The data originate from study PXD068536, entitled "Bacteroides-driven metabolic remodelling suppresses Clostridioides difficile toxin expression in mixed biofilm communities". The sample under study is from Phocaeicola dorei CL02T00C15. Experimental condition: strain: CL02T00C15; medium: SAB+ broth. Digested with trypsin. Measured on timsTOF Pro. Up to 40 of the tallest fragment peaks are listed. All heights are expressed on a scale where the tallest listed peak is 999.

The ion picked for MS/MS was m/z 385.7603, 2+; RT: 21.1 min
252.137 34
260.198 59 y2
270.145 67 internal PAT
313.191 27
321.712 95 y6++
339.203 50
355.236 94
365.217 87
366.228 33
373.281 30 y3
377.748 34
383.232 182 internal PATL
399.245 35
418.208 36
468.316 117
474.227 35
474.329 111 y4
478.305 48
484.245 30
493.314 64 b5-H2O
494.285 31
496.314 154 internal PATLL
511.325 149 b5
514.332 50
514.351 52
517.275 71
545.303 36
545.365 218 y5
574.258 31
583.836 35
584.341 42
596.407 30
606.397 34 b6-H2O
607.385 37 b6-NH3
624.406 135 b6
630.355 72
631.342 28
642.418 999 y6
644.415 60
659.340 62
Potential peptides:
1. KPATLLK, high
PTMs: none; Calculated mass: 769.5062 Da; Error: -0.2 ppm; Intensity explained: 65%; Bonds covered: 6 of 6; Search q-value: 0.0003; Order taken from the database: none